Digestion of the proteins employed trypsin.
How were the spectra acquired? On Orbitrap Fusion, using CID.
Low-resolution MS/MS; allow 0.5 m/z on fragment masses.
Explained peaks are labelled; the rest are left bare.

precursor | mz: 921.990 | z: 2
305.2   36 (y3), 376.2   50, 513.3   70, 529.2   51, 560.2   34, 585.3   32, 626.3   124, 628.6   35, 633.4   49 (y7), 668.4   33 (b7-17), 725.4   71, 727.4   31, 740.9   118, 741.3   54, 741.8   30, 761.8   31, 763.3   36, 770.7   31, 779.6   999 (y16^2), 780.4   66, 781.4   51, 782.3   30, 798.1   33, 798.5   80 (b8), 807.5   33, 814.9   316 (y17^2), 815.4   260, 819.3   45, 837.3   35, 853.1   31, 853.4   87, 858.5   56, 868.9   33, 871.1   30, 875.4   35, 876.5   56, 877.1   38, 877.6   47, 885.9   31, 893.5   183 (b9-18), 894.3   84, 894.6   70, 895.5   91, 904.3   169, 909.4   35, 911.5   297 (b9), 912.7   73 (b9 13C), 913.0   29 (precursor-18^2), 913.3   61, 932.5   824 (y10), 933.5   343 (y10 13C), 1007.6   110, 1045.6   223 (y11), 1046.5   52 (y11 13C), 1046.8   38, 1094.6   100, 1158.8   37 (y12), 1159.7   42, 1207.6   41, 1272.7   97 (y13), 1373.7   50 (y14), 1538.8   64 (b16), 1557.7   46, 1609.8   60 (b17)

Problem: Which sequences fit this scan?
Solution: {"TLAPSTNLLPSDASAVASK": 0.99}

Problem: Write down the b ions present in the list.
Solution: b8, b9, b16 and b17.